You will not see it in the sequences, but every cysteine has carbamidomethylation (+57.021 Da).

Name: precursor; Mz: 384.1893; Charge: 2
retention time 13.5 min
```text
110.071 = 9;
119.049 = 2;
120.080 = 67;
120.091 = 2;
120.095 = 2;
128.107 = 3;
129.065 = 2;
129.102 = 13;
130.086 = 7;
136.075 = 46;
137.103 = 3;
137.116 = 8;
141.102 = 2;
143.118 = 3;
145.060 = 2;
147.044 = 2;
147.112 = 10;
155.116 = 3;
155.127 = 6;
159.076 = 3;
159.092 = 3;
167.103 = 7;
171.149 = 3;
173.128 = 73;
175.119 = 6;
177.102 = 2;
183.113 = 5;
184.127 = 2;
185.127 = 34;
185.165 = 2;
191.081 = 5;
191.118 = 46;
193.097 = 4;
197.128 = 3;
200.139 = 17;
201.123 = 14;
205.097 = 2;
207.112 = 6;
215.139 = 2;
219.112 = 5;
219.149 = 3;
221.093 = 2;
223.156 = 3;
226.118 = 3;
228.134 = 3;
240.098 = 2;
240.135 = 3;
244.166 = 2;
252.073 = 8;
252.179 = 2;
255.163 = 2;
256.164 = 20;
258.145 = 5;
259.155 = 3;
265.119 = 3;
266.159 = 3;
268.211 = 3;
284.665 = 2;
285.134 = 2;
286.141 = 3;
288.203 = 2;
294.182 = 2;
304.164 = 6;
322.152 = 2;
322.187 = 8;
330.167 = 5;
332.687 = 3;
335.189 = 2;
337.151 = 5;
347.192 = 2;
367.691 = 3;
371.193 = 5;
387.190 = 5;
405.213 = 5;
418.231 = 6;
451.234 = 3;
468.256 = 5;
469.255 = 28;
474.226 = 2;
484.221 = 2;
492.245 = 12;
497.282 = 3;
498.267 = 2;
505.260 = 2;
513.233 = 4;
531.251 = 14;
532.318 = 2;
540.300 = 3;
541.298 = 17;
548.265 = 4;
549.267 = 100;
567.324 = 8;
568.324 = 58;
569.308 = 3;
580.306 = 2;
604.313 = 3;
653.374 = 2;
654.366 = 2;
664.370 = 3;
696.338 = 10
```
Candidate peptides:
  AFGSGYR(+10.01) [0.98]
Precursor error: +0.4 ppm
Explained intensity: 39%
Taxon: Homo sapiens
Measured neutral mass: 766.364 Da
Residues whose order the peaks leave open: G5-Y6
Peak assignments:
* 185.127 = y1
* 405.213 = y3
* 492.245 = y4
* 549.267 = y5
* 696.338 = y6
* 219.112 = b2
* 531.251 = y5-H2O
* 191.118 = a2
* 120.080 = Imm-F
* 136.075 = Imm-Y

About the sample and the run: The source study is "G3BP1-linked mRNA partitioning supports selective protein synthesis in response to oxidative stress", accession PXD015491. Sample: Homo sapiens. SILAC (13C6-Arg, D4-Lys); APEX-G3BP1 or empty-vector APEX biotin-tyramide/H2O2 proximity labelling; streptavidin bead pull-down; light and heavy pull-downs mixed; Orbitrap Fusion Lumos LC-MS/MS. Experimental condition: strain: PC-3; material: cells; extract: streptavidin pull-down of APEX-biotinylated proteins; silac mix: light empty-vector APEX control and heavy APEX-G3BP1. Proteins were cut into peptides with trypsin. The instrument was Orbitrap Fusion Lumos, and the fragmentation method was HCD.